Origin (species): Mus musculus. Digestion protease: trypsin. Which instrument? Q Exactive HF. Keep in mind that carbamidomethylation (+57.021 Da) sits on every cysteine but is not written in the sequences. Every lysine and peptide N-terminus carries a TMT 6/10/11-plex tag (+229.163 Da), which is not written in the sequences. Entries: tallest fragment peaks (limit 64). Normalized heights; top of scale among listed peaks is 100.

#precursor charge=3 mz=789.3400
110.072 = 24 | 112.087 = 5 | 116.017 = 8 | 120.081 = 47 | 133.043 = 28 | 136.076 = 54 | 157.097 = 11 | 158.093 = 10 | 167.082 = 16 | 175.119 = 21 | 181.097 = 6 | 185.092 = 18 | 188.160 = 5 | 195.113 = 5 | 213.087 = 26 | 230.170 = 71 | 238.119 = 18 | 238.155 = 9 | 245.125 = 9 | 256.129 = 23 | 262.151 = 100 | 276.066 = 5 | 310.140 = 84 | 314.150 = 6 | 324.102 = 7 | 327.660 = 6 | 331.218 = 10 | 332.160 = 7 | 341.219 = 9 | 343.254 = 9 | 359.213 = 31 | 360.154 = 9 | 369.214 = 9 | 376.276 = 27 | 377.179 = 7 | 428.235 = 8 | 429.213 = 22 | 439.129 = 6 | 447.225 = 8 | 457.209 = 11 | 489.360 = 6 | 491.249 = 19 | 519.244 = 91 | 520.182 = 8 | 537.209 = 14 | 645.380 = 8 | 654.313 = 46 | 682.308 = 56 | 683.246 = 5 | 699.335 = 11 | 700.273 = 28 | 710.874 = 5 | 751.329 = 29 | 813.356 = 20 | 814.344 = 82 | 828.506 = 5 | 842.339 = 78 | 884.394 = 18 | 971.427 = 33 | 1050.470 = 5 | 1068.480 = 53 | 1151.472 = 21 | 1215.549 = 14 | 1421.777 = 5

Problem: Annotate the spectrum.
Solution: 175.119 (y(1)), 262.151 (y(2)), 377.179 (y(3)), 537.209 (y(4)), 700.273 (y(5)), 813.356 (y(6)), 884.394 (y(7)), 971.427 (y(8)), 1068.480 (y(9)), 1215.549 (y(10)), 359.213 (b(1)), 519.244 (b(2)), 682.308 (b(3)), 842.339 (b(4)), 1151.472 (b(7)), 158.093 (y(1)-17), 245.125 (y(2)-17), 360.154 (y(3)-17), 520.182 (y(4)-17), 683.246 (y(5)-17), 1050.470 (y(9)-18), 331.218 (a(1)), 491.249 (a(2)), 654.313 (a(3)), 814.344 (a(4)), 157.097 (int(PS-28)), 167.082 (int(PS-18)), 185.092 (int(PS)), 195.113 (int(PP)), 213.087 (int(PD)), 238.119 (int(PSA-18)), 256.129 (int(PSA)), 276.066 (int(CD)), 310.140 (int(PPD)), 314.150 (int(FPS-18)), 324.102 (int(CY)), 332.160 (int(FPS)), 369.214 (int(PSAL)), 439.129 (int(YCD)), 457.209 (int(PPDF)), 112.087 (immonium R-17), 120.081 (immonium F), 133.043 (immonium C(cam)), 136.076 (immonium Y), 230.170 (intact tag)

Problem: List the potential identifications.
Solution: ECYCPPDFPSALYCDSR [90%]

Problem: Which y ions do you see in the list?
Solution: y1, y2, y3, y4, y5, y6, y7, y8, y9 and y10.